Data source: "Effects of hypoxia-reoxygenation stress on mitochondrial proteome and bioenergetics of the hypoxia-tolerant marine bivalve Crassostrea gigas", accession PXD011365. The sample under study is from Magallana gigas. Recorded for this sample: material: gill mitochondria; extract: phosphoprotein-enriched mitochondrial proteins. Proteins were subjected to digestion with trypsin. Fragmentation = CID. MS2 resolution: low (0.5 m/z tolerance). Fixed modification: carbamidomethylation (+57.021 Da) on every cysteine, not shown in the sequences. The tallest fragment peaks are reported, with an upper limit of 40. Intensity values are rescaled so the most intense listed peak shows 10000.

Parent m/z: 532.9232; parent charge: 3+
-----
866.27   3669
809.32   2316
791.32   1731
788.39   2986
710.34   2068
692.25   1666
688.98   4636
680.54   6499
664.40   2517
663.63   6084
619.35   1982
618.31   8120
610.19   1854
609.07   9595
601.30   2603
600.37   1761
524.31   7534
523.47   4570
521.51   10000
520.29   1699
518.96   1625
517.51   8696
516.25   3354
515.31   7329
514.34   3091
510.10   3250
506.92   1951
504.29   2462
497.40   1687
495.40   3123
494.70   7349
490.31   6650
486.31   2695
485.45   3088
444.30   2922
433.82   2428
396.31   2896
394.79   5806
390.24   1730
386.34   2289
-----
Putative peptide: GYCEVTVGINNSQR
Conf.: high, 90%
Modifications: only the fixed ones; Calculated monoisotopic mass: 1595.7362 Da; Mass error: +7.2 ppm; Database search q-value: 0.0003; Precursor neutral mass: 1595.748 Da
Peaks accounted for:
y11++ or b5 609.07
y5 618.31
y9++ 494.70
b9++ 490.31
y7++ 394.79
y12++ 688.98
b8 866.27
b4 510.10
y7 788.39
y8++ 444.30
b7-H2O++ 396.31
y4 504.29
b8++ 433.82
b7 809.32
b6 710.34
y5 13C 619.35
b7-H2O 791.32
y3 390.24
b6-H2O 692.25